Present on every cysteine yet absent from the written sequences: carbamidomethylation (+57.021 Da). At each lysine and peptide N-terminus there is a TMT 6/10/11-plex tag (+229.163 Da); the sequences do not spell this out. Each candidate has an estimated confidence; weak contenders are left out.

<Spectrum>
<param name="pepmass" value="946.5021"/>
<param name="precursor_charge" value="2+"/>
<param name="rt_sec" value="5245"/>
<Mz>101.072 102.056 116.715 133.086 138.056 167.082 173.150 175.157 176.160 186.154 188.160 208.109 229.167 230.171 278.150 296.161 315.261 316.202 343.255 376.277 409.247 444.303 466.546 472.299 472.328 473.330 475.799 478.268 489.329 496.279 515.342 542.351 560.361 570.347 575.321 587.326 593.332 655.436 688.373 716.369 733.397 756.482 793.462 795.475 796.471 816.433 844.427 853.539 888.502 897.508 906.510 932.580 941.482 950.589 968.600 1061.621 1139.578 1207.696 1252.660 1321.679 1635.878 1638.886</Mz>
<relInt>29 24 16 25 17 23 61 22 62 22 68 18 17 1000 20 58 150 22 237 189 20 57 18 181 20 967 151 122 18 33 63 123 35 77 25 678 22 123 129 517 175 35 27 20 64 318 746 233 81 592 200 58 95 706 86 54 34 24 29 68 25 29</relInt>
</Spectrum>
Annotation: {"immonium Q": 101.072, "immonium E": 102.056, "whole tag": 230.171, "PPT-H2O internal": 278.150, "PPT internal": 296.161, "a1": 315.261, "b1": 343.255, "y1": 376.277, "PPTL internal": 409.247, "a2": 444.303, "b2": 472.299, "y2": 473.330, "y7-H3PO4²⁺": 475.799, "y3-H3PO4": 542.351, "b3": 587.326, "y4-H3PO4": 655.436, "a4": 688.373, "b4": 716.369, "y5-H3PO4": 756.482, "a5": 816.433, "b5": 844.427, "y6-H3PO4": 853.539, "precursor-H3PO4²⁺": 897.508, "b6": 941.482, "y7-H3PO4": 950.589, "b8": 1139.578, "y9-H3PO4": 1207.696, "b9": 1252.660, "b10-H3PO4": 1321.679}
Proposed peptides:
* LEDEQPPTLS[+79.9663]PK	0.99
PTMs: phosphorylation on S10; Theoretical neutral mass: 1890.9746 Da; Precursor error: +8.0 ppm; Share of listed intensity explained: 82%; Bond coverage: 10 of 11; Taxon: Mus musculus

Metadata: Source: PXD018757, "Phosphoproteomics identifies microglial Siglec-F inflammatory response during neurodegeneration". The origin of the sample is Mus musculus. Conditions of this sample: method: TMT labelled, phosphopeptide enrichment, LC-MS/MS. Proteolytic enzyme: trypsin. For these spectra the fragmentation method was HCD.